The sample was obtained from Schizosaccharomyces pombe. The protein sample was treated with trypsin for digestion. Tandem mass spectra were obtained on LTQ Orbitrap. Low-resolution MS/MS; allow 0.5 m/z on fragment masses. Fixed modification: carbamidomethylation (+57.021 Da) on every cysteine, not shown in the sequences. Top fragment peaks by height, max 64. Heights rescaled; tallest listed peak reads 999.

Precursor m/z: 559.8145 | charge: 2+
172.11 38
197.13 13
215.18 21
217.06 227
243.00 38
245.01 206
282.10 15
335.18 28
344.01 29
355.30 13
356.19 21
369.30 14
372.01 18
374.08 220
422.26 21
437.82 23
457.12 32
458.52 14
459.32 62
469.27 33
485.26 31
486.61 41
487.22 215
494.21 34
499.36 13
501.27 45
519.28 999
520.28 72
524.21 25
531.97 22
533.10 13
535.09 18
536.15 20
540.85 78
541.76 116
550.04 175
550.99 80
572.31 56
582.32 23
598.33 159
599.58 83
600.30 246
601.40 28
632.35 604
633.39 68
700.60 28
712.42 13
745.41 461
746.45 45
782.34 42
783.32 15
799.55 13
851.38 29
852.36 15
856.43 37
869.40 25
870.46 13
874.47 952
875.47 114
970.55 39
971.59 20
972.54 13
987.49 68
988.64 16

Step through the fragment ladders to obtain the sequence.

With m/z 559.8145 and charge 2+, the precursor has a neutral mass of 1117.614 Da.

Reading the y ions from the C-terminus, with water plus a proton (19.018) as the start:
y 335.18: +316.16 = possibly C(+57.02) + R
y 422.26: +87.08 = S
y 519.28: +97.02 = P
y 632.35: +113.07 = L/I
y 745.41: +113.06 = L/I
y 874.47: +129.06 = E
y 987.49: +113.02 = L/I
Gap from the last y ion to MH+: 131.13 = M

b ladder from the N-terminus, baseline proton = 1.007:
b2 245.01: +244.00 = possibly D + E, or F + P, or L/I + M, or M(+15.99) + P
b3 374.08: +129.07 = E
b4 487.22: +113.14 = L/I
b5 600.30: +113.08 = L/I

Reading, N- to C-terminus: MLELLPS[316.16 Da] (unresolved stretches are given as masses). L = Leu or Ile.

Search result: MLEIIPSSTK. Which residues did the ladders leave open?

Gap 316.16 -> STK (316.175)
Peptide mass: 1117.605 Da (calculated).

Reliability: 0.99
Explained peaks: 335.18 y(3)+, 422.26 y(4)+, 519.28 y(5)+, 632.35 y(6)+, 745.41 y(7)+, 874.47 y(8)+, 437.82 y(8)++, 987.49 y(9)+, 494.21 y(9)++, 245.01 b(2)+, 374.08 b(3)+, 487.22 b(4)+, 600.30 b(5)+, 501.27 y(5)-H2O+, 856.43 y(8)-H2O+, 970.55 y(9)-NH3+, 356.19 b(3)-H2O+, 469.27 b(4)-H2O+, 582.32 b(5)-H2O+, 217.06 a(2)+, 459.32 a(4)+, 572.31 a(5)+, 520.28 y(5)+ iso1, 601.40 b(5)+ iso1, 633.39 y(6)+ iso1, 746.45 y(7)+ iso1, 875.47 y(8)+ iso1, 971.59 y(9)-NH3+ iso1, 988.64 y(9)+ iso1